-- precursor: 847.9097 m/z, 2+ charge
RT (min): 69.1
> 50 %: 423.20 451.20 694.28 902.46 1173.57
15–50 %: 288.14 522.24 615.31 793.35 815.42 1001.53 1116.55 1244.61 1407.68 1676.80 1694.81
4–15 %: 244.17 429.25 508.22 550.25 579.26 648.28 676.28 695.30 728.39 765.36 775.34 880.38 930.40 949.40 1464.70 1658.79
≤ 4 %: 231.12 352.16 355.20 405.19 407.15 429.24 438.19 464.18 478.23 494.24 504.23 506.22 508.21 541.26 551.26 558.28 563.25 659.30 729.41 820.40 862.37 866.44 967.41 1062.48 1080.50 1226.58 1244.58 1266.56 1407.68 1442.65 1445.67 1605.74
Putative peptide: [+27.9949]-AFGYAGDVASLGEGQPK
Conf.: speculative
Competing matches: [+27.9949]-AFGYAGDVSALGEGQPK (speculative); AFGYAGDVS[+27.9949]ALGEGQPK (speculative)
Precursor neutral mass: 1693.805 Da
Matched peaks (top candidate):
615.31  y6
1694.81  p
815.42  y8
728.39  y7
429.25  y4
880.38  b9
244.17  y2
949.40  b10-H2O
558.28  y5
862.37  b9-H2O
1080.50  b11
1062.48  b11-H2O
967.41  b10
355.20  y3-NH3
541.26  y5-NH3
1266.56  b13

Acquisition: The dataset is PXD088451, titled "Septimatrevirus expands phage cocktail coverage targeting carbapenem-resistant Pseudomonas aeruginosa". The proteins underwent trypsin digestion. Measured on timsTOF HT.